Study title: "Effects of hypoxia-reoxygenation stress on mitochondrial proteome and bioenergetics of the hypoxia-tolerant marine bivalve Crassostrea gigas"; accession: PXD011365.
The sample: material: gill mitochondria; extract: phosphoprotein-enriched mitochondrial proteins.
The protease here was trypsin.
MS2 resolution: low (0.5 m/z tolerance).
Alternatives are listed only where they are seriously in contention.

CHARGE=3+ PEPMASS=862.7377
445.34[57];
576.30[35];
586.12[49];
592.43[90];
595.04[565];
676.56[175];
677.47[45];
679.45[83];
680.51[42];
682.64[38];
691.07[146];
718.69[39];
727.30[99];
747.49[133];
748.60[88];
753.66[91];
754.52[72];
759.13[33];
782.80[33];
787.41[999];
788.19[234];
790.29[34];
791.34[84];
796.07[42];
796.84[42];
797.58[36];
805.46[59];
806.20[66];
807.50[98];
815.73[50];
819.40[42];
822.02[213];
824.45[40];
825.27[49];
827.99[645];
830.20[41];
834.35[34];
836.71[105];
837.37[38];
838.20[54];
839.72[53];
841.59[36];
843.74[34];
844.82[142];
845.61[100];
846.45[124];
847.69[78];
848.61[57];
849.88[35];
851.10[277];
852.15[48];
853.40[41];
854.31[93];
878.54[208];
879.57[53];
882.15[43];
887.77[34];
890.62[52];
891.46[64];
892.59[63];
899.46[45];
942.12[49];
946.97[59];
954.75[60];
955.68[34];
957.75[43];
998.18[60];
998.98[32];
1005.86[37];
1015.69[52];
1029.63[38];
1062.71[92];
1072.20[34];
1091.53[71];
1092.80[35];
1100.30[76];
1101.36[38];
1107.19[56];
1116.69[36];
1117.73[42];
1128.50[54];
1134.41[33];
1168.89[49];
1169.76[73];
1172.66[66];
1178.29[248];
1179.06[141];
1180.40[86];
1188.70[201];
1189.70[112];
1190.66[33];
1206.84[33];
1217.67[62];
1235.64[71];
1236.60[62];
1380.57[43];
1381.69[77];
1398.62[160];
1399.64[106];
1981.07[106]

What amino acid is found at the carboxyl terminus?
It is arginine (R).

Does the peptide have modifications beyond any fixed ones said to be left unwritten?
No, none.

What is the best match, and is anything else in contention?
VNSDNFQSNGATYPGGVAQSFGGVGR
Assignment confidence: confident, 99%
Alternative assignments: -

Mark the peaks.
787.41 [b7-H2O] | 595.04 [y13++] | 1178.29 [b24++ or y24-H2O++] | 878.54 [y9] | 1188.70 [y13] | 676.56 [y14++] | 1398.62 [b13] | 691.07 [b13-H2O++] | 1189.70 [y13 M+1] | 1399.64 [b13 M+1] | 727.30 [y15++] | 807.50 [y8] | 1062.71 [b21-H2O++] | 753.66 [y16-H2O++] | 592.43 [y6] | 791.34 [y17++] | 679.45 [y7] | 1100.30 [b22++] | 1235.64 [b12] | 891.46 [y19++] | 1217.67 [b12-H2O] | 1236.60 [b12 M+1] | 954.75 [b19++] | 998.18 [b20++] | 445.34 [y5] | 879.57 [y9 M+1] | 890.62 [b18++] | 680.51 [y7 M+1] | 1206.84 [b25++]

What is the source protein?
Carbohydrate kinase PfkB domain-containing protein (CGI_10020585, K1S0B2), residues 278 to 303; the same sequence is also encoded elsewhere (other genes: 1).

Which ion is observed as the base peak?
That's b7-H2O at m/z 787.41, in other words the first 7 residues (VNSDNFQ), charge 1+ after loss of water.